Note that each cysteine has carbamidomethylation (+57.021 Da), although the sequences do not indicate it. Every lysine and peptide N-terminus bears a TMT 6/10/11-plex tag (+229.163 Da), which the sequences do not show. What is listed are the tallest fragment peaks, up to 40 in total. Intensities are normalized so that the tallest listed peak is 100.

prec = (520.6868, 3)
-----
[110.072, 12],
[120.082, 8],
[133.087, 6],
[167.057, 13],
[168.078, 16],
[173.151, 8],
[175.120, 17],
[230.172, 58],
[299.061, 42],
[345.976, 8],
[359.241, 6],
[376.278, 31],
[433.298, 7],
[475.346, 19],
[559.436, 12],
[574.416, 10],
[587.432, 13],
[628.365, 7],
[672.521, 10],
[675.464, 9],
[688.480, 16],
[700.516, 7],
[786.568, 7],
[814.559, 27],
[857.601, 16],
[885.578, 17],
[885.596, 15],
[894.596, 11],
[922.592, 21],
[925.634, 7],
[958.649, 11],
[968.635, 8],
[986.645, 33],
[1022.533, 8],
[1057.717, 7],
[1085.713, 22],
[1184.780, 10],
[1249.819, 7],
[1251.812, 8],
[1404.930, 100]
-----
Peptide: KLNATVVK (confidence 99%)
Mods: only the fixed ones | Formula: C63[13C]12H133N14[15N]3O17 | Error: +0.4 ppm | Intensity explained: 48% | Measured neutral mass: 1559.039 Da | Order not fixed by the main ion series: none
Peak annotations:
-----
[110.072, 12] (none),
[120.082, 8] (none),
[133.087, 6] (none),
[167.057, 13] (none),
[168.078, 16] (none),
[173.151, 8] (none),
[175.120, 17] (none),
[230.172, 58] (intact tag),
[299.061, 42] (none),
[345.976, 8] (none),
[359.241, 6] (none),
[376.278, 31] (y1),
[433.298, 7] (none),
[475.346, 19] (y2),
[559.436, 12] (a1),
[574.416, 10] (y3),
[587.432, 13] (b1),
[628.365, 7] (none),
[672.521, 10] (a2),
[675.464, 9] (y4),
[688.480, 16] (none),
[700.516, 7] (b2),
[786.568, 7] (a3),
[814.559, 27] (b3),
[857.601, 16] (a4),
[885.578, 17] (none),
[885.596, 15] (b4),
[894.596, 11] (none),
[922.592, 21] (none),
[925.634, 7] (none),
[958.649, 11] (a5),
[968.635, 8] (b5-H2O),
[986.645, 33] (b5),
[1022.533, 8] (none),
[1057.717, 7] (a6),
[1085.713, 22] (b6),
[1184.780, 10] (b7),
[1249.819, 7] (none),
[1251.812, 8] (none),
[1404.930, 100] (none)
-----

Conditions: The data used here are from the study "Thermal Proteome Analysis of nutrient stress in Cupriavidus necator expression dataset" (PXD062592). This one is from Cupriavidus necator H16. Sample conditions: strain: H16; material: cells. The protease used was trypsin. MS used: Q Exactive. These are deconvoluted peaks, so an ion of higher charge, the precursor included, can appear at its 1+ m/z.